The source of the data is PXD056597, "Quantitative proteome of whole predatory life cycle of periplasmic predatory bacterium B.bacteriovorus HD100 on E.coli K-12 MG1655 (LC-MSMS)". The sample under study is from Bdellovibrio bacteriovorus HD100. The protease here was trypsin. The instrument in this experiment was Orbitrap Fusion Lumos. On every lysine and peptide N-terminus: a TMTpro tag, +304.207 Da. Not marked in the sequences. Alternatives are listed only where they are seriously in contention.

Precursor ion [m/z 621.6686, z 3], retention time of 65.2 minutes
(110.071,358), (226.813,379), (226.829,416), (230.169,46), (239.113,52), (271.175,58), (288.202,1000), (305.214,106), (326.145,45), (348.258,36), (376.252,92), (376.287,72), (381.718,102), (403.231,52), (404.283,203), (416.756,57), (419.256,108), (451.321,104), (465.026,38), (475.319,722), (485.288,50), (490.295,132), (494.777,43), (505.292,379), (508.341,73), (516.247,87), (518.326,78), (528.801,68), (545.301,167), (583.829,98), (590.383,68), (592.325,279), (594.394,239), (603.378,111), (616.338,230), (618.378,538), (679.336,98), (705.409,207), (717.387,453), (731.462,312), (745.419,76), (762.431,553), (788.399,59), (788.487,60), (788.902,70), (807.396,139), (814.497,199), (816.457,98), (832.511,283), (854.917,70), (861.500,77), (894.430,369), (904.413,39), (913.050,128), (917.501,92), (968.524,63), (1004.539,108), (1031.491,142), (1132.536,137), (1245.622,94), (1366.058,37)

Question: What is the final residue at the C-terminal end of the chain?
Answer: R, that is, arginine.

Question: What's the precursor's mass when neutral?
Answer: 1861.984 Da, where the mass equals 3 times (m/z − 1.00728).

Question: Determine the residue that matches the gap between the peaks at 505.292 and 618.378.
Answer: A gap of 113.086 fits leucine or isoleucine (L/I), residue mass 113.084.

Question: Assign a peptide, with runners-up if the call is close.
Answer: AEILTHSQFEDLR (0.99)

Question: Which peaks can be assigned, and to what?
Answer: imm(H) (110.071), int. TH (239.113), y2-NH3 (271.175), y2 (288.202), cleaved tag (305.214), int. THS (326.145), a1 (348.258), b1 (376.252), y3 (403.231), b6^2+ (485.288), b2 (505.292), y8^2+ (516.247), b7^2+ (528.801), b8-H2O^2+ (583.829), a3 (590.383), b3 (618.378), y5 (679.336), b4 (731.462), b11^2+ (788.399), b11^2+ 13C (788.902), y6 (807.396), b5-H2O (814.497), b5 (832.511), y7 (894.430), y8 (1031.491), y9 (1132.536), y10 (1245.622)
Apparently also in the isolation window: SEALGVSTVTAGAELR [z=3] - y5 (545.301), b3 (592.325), y6 (616.338), b4 (705.409), y7 (717.387), b5 (762.431), y8 (816.457), b6 (861.500), y9 (917.501), y10 (1004.539)